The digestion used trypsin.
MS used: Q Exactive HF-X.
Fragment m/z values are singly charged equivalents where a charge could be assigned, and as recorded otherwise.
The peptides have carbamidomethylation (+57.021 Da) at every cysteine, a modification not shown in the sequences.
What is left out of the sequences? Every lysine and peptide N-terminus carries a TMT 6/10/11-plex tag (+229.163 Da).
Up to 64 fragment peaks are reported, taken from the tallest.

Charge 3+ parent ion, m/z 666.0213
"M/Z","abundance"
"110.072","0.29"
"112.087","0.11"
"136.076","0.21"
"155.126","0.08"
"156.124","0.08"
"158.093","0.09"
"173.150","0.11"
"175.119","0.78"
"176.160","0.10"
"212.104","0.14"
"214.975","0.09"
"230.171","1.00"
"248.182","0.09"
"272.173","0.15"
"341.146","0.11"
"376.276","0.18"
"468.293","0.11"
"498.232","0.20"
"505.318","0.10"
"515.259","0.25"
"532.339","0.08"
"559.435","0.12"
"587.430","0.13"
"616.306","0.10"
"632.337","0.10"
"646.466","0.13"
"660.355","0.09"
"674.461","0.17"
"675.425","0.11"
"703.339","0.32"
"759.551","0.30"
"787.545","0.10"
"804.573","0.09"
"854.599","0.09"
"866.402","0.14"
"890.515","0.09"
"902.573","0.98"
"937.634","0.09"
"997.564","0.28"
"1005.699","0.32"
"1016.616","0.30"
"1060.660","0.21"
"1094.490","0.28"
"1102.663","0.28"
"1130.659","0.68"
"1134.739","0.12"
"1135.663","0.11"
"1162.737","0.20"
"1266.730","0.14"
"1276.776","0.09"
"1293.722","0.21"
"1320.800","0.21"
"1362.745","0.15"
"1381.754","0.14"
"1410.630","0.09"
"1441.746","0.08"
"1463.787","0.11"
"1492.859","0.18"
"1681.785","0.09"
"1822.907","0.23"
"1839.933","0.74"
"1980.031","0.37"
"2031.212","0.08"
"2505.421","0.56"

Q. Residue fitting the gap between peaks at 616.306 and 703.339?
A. The residue mass of serine (S) is 87.032, which matches the gap of 87.033.

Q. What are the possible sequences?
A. KSLDNNYSTPNER
How sure: almost certain

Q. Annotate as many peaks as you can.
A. y1 +R (175.119), y4 +PNE (515.259), y5 +T (616.306), y6 +S (703.339), y7 +Y (866.402), y9 +NN (1094.490), b1 +K (587.430), b2 +S (674.461), b3 +L (787.545), b4 +D (902.573), b5 +N (1016.616), b6 +N (1130.659), b7 +Y (1293.722), y1-NH3 (158.093), y4-NH3 (498.232), b8-H2O (1362.745), b9-H2O (1463.787), a1 (559.435), a2 (646.466), a3 (759.551), a6 (1102.663), PN internal (212.104), PNE internal (341.146), immonium R-NH3 (112.087), immonium Y (136.076), intact tag (230.171)

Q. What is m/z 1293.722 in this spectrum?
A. Ion: b7. m/z: 1293.722. Corresponds to the first 7 residues (KSLDNNY), charge 1+.

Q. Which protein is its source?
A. Catenin delta-1 (CTNND1, O60716), residues 898 to 910.

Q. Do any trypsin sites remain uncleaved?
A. Cleavage was missed after K1, for a total of 1.